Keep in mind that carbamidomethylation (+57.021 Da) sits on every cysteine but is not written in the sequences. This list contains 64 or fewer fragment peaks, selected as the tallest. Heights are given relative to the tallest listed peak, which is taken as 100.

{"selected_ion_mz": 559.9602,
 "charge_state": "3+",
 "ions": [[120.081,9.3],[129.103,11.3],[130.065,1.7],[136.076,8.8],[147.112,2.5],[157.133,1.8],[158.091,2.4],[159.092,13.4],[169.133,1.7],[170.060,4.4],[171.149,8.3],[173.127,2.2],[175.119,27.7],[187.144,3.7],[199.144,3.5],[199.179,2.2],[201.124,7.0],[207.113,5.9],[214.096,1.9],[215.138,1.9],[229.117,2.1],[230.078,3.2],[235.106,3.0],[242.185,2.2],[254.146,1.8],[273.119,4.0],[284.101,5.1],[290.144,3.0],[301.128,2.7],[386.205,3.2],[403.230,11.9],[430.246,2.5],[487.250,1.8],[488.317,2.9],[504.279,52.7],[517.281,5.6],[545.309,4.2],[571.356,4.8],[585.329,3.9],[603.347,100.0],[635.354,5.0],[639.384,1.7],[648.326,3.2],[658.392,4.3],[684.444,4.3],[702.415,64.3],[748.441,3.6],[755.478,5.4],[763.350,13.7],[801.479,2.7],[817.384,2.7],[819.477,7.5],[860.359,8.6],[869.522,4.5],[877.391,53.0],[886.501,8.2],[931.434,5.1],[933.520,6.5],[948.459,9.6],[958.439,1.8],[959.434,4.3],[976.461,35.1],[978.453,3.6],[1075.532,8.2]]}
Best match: KLGMSMDNVVVTLDR [very high]
Formula: C70H124N20O23S2 | Monoisotopic mass: 1676.8590 Da | Error: -0.1 ppm | Cleavages seen: 12 of 14 | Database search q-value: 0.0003
Assigned peaks: 603.347 [y5], 702.415 [y6], 877.391 [b8], 504.279 [y4], 976.461 [b9], 175.119 [y1], 763.350 [b7], 403.230 [y3], 948.459 [a9], 860.359 [b8-NH3], 171.149 [int(VV-CO)], 1075.532 [b10], 201.124 [int(VT)], 207.113 [b4-NH3(2+)], 517.281 [b5], 959.434 [b9-NH3], 273.119 [y2-NH3], 187.144 [int(TL-CO)], 199.144 [int(VV)], 230.078 [int(DN)], 648.326 [b6], 386.205 [y3-NH3], 290.144 [y2], 801.479 [y7], 430.246 [b4], 158.091 [y1-NH3], 242.185 [b2], 173.127 [int(VT-CO)], 229.117 [int(LD)], 215.138 [int(TL)], 487.250 [y4-NH3]

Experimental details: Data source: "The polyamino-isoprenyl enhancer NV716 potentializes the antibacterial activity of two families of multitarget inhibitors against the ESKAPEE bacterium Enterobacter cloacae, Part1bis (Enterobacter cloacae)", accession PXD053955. The material is from Enterobacter cloacae. The sample: strain: ATCC 23355; material: cell lysate; extract: streptavidin enrichment of click-labelled proteins. The protease here was trypsin. Spectra were acquired on Q Exactive Plus. Multiply charged fragments may be listed at their singly charged m/z, since the data were charge-deconvoluted.